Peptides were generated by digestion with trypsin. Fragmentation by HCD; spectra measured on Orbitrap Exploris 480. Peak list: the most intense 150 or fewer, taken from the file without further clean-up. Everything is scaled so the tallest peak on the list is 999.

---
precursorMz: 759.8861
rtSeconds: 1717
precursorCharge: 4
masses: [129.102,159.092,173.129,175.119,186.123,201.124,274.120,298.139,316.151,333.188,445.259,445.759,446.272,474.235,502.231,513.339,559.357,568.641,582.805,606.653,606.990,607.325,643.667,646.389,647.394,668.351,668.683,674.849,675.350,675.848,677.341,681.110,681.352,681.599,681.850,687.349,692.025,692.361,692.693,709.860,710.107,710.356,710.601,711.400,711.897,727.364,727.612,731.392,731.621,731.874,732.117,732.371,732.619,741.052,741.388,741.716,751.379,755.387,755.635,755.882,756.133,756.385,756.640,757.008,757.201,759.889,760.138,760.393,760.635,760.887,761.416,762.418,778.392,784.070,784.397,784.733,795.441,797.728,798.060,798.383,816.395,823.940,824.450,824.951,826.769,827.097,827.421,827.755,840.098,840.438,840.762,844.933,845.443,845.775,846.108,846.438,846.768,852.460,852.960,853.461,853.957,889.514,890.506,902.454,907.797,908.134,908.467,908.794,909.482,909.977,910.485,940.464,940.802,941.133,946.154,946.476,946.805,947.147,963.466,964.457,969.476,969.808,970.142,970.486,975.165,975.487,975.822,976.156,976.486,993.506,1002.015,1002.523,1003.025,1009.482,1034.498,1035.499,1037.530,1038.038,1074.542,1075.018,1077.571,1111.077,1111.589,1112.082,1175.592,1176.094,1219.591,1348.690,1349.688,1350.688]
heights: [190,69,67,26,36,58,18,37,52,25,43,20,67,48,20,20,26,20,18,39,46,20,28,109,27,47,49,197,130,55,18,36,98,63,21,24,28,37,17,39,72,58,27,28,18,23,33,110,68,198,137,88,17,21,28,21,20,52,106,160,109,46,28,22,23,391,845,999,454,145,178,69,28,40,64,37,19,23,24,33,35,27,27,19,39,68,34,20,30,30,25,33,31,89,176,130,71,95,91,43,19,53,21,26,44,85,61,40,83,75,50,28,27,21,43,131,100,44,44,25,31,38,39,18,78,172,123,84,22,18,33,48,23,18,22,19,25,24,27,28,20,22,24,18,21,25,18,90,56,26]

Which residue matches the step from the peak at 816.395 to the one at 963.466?
gap=147.071; residue=phenylalanine (F); residue mass=147.068

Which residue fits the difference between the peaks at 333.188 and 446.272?
Observed difference: 113.084. Matching residue: leucine or isoleucine (L/I). Residue mass: 113.084.

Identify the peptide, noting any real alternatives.
ISDWGKEFAGQNGGKLPSSGMKDSLLSAR (confidence 99%)

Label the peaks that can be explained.
159.092 (immonium W), 173.129 (a2), 175.119 (y1), 186.123 (int GK), 201.124 (b2), 298.139 (b3-H2O), 316.151 (b3), 333.188 (y3), 445.259 (y8^2), 445.759 (y8^2 iso1), 446.272 (y4), 474.235 (a4), 502.231 (b4), 559.357 (y5), 568.641 (y17^3), 582.805 (y11^2), 606.653 (y18^3), 606.990 (y18^3 iso1), 607.325 (y18^3 iso2), 646.389 (y6), 647.394 (y6 iso1), 668.351 (y20^3), 668.683 (y20^3 iso1), 674.849 (y13^2), 675.350 (y13^2 iso1), 675.848 (y13^2 iso2), 687.349 (b6), 692.025 (y21^3), 692.361 (y21^3 iso1), 692.693 (y21^3 iso2), 709.860 (y27^4), 710.107 (y27^4 iso1), 710.356 (y27^4 iso2), 710.601 (y27^4 iso3), 731.392 (y14^2), 731.621 (y28^4), 731.874 (y28^4 iso1), 741.052 (y22^3), 741.388 (y22^3 iso1), 741.716 (y22^3 iso2), 755.387 (prec-H2O^4), 755.635 (prec-NH3^4), 755.882 (prec-NH3^4 iso1), 756.133 (prec-NH3^4 iso2), 756.385 (prec-NH3^4 iso3), 759.889 (prec^4), 760.138 (prec^4 iso1), 760.393 (prec^4 iso2), 784.070 (y23^3), 795.441 (y15^2), 797.728 (b23^3), 798.060 (b23^3 iso1), 798.383 (b7-H2O), 816.395 (b7), 823.940 (y16^2), 826.769 (y24^3), 827.097 (y24^3 iso1), 844.933 (b16^2), 845.775 (y25^3), 846.108 (y25^3 iso1), 846.438 (y25^3 iso2), 846.768 (y25^3 iso3), 852.460 (y17^2), 852.960 (y17^2 iso1), 853.461 (y17^2 iso2), 853.957 (y17^2 iso3), 889.514 (y8), 907.797 (y26^3), 908.134 (y26^3 iso1), 908.467 (y26^3 iso2), 908.794 (y26^3 iso3), 909.482 (y18^2), 909.977 (y18^2 iso1), 910.485 (y18^2 iso2), 946.154 (y27^3), 963.466 (b8), 975.165 (y28^3), 993.506 (y20-NH3^2), 1002.015 (y20^2), 1002.523 (y20^2 iso1), 1003.025 (y20^2 iso2), 1034.498 (b9), 1035.499 (b9 iso1), 1037.530 (y21^2), 1038.038 (y21^2 iso1), 1077.571 (y10), 1111.077 (y22^2), 1175.592 (y23^2), 1176.094 (y23^2 iso1), 1219.591 (b11), 1348.690 (y13), 1349.688 (y13 iso1), 1350.688 (y13 iso2)